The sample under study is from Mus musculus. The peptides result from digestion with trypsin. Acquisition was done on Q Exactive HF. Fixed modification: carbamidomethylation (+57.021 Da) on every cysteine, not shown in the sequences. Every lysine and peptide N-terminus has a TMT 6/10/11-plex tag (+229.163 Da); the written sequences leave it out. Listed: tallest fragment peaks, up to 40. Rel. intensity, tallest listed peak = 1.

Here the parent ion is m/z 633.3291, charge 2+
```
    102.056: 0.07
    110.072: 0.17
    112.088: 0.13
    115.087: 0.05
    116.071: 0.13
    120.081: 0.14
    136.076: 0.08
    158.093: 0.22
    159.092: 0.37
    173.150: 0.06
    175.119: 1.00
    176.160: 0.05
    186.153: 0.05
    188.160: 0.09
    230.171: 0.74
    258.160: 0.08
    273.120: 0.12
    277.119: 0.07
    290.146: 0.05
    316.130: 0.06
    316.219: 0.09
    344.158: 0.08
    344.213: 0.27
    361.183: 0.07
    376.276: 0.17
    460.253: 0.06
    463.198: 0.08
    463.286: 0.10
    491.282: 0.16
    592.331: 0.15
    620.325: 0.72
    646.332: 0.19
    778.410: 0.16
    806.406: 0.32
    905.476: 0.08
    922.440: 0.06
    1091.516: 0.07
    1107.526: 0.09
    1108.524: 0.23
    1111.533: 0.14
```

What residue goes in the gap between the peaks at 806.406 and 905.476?
The two peaks differ by 99.070; this matches valine (V), residue mass 99.068.

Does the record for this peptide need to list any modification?
No.

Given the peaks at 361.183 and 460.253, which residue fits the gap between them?
The observed gap, 99.070, agrees with the residue mass of valine (V), 99.068.

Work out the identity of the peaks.
175.119,y1 +R
290.146,y2 +D
361.183,y3 +A
460.253,y4 +V
646.332,y5 +W
922.440,y7 +FE
344.213,b1 +N
491.282,b2 +F
620.325,b3 +E
806.406,b4 +W
905.476,b5 +V
158.093,y1-NH3
273.120,y2-NH3
344.158,y3-NH3
316.219,a1
463.286,a2
592.331,a3
778.410,a4
277.119,int. FE
316.130,int. EW
463.198,int. FEW
102.056,E immonium
112.088,R-NH3 immonium
120.081,F immonium
159.092,W immonium
230.171,cleaved tag

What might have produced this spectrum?
NFEWVADR
P(correct): 99%

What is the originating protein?
Bifunctional phosphoribosylaminoimidazole carboxylase/phosphoribosylaminoimidazole succinocarboxamide synthetase (Paics, Q9DCL9), residues 248 to 255.

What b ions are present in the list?
b1, b2, b3, b4 and b5.

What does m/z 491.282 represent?
That peak, m/z 491.282, is b2: the first 2 residues (NF), charge 1+.